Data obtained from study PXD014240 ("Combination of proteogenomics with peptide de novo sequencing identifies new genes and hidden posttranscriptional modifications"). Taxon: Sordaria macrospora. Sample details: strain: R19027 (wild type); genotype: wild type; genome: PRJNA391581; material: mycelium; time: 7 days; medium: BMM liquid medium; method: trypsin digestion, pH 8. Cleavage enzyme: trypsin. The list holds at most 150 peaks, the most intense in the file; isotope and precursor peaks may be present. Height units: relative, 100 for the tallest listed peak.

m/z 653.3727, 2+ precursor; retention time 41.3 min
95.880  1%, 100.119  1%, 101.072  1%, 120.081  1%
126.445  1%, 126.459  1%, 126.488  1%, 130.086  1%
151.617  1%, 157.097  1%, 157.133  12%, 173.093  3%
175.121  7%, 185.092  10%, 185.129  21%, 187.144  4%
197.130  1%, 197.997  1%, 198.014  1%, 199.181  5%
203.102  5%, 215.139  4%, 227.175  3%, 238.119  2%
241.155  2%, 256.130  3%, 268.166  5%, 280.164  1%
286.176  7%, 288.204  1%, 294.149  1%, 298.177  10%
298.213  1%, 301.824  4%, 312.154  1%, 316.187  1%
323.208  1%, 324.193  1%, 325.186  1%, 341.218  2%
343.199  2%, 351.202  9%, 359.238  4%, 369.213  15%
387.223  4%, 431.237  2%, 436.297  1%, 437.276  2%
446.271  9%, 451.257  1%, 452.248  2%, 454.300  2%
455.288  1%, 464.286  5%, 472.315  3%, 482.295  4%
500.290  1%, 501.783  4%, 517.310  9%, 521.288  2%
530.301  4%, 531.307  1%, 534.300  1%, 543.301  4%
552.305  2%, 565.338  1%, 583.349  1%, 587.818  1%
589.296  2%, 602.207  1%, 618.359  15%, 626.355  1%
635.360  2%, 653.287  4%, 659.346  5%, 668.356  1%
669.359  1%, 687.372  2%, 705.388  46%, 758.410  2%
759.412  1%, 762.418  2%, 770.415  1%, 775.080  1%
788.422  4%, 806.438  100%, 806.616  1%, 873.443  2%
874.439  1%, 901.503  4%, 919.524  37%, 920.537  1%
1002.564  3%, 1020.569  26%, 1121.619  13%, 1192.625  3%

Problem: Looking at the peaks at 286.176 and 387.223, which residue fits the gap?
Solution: The spacing of 101.047 matches threonine (T), whose residue mass is 101.048.

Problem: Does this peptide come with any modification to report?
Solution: No, none.

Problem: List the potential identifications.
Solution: LATTLTSTASALR [almost certain]

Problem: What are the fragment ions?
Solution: 175.121 y1; 288.204 y2; 359.238 y3; 446.271 y4; 517.310 y5; 618.359 y6; 705.388 y7; 806.438 y8; 919.524 y9; 1020.569 y10; 1121.619 y11; 185.129 b2; 286.176 b3; 387.223 b4; 687.372 y7-18; 788.422 y8-18; 901.503 y9-18; 451.257 y9-18^2; 1002.564 y10-18; 501.783 y10-18^2; 552.305 y11-18^2; 587.818 y12-18^2; 268.166 b3-18; 369.213 b4-18; 482.295 b5-18; 583.349 b6-18; 157.133 a2; 173.093 internal AT; 185.092 internal TT-18; 187.144 internal TL-28; 197.130 internal TL-18; 203.102 internal TT; 215.139 internal TL; 298.177 internal TTL-18; 316.187 internal TTL; 343.199 internal ASAL
Likely also present: LLQYHQTSLDVEVQQR (3+), giving 227.175 b2; 431.237 y3; 530.301 y4; 659.346 y5; 873.443 y7